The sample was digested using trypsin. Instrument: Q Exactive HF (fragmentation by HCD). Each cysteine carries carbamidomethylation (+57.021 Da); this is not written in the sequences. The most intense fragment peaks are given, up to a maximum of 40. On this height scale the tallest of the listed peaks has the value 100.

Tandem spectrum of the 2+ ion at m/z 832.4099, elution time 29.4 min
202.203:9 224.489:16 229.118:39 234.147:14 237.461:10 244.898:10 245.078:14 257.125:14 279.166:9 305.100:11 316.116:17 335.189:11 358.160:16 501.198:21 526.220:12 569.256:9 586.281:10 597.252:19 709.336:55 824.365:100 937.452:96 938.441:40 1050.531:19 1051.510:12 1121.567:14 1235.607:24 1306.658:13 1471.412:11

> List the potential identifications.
{"IDEANAIIN[Deamidated]GTTDTSK": 0.99}

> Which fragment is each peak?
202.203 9 ?
224.489 16 ?
229.118 39 b2+
234.147 14 y2+
237.461 10 ?
244.898 10 ?
245.078 14 int(DE)
257.125 14 int(ANA)
279.166 9 ?
305.100 11 ?
316.116 17 int(DEA)
335.189 11 y3+
358.160 16 b3+
501.198 21 ?
526.220 12 b5-NH3+
569.256 9 ?
586.281 10 ?
597.252 19 b6-NH3+
709.336 55 y7+
824.365 100 y8+
937.452 96 y9+
938.441 40 b9-NH3+
1050.531 19 y10+
1051.510 12 ?
1121.567 14 y11+
1235.607 24 y12+
1306.658 13 y13+
1471.412 11 ?

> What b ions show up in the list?
b2 and b3.